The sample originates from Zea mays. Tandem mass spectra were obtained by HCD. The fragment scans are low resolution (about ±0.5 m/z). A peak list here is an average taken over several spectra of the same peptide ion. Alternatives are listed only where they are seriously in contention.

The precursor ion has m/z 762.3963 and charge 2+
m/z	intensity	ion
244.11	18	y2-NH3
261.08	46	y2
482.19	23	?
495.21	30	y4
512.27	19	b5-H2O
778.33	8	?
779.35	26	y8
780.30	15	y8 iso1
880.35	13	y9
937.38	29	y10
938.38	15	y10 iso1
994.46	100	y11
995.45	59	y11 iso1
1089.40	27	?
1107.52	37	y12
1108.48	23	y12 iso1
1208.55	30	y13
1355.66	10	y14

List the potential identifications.
PAFTLGGTGGGIAYNK
Probability: 99%

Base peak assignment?
The m/z 994.46 peak is y11, meaning the last 11 residues (GGTGGGIAYNK), charge 1+.

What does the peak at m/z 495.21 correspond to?
What appears at m/z 495.21 is y4, namely the last 4 residues (AYNK), charge 1+.

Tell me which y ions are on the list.
y2, y4, y8, y9, y10, y11, y12, y13 and y14.